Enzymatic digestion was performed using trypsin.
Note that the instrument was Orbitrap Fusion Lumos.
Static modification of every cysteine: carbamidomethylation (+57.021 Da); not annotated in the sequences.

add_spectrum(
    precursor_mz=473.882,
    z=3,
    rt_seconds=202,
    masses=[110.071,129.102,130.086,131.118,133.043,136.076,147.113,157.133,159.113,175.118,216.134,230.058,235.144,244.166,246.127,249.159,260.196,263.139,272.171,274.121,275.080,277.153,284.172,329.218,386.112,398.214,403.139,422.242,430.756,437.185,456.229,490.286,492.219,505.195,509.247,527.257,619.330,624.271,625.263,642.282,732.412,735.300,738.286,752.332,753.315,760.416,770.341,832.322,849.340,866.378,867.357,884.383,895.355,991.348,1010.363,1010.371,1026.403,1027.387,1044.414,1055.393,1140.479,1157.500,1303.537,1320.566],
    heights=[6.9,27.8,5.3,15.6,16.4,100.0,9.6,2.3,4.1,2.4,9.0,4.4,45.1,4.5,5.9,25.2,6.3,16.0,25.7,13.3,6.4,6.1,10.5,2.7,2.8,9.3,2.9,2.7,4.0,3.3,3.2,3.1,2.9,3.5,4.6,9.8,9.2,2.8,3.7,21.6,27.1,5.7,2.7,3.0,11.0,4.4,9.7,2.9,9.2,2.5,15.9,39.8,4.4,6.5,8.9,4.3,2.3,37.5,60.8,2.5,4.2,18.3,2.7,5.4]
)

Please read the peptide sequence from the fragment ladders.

The precursor, m/z 473.882 with charge state 3+, has neutral mass 1418.624 Da.

y ladder as read from the C-terminus, with water plus a proton (19.018) as the base:
y1 147.113: +128.095 = K
y2 284.172: +137.059 = H
y3 398.214: +114.042 = N
y4 527.257: +129.043 = E
y5 642.282: +115.025 = D
y6 770.341: +128.059 = Q
y7 884.383: +114.042 = N
y8 1044.414: +160.031 = C(+57.02)
y9 1157.500: +113.086 = L/I
y10 1320.566: +163.066 = Y
What is left from the last y ion to MH+: 99.07 = V

The assignment is VYLCNQDENHK, and calculation gives its mass as 1418.625 Da. The steps do not tell L from I, so the letters chosen there are not shown by the ladders.

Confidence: 0.99
Peak annotations: y1 147.113; y2 284.172; y3 398.214; y4 527.257; y5 642.282; y6 770.341; y7 884.383; y8 1044.414; y9 1157.500; y10 1320.566; b2 263.139; y1-H2O 129.102; y1-NH3 130.086; y4-H2O 509.247; y5-H2O 624.271; y6-H2O 752.332; y6-NH3 753.315; y7-H2O 866.378; y7-NH3 867.357; y8-H2O 1026.403; y8-NH3 1027.387; y9-NH3 1140.479; y10-NH3 1303.537; a2 235.144; int LC-CO 246.127; int YL-CO 249.159; int LC 274.121; int CN 275.080; int YL 277.153; int CNQ 403.139; int YLC 437.185; imm. H 110.071; imm. C(cam) 133.043; imm. Y 136.076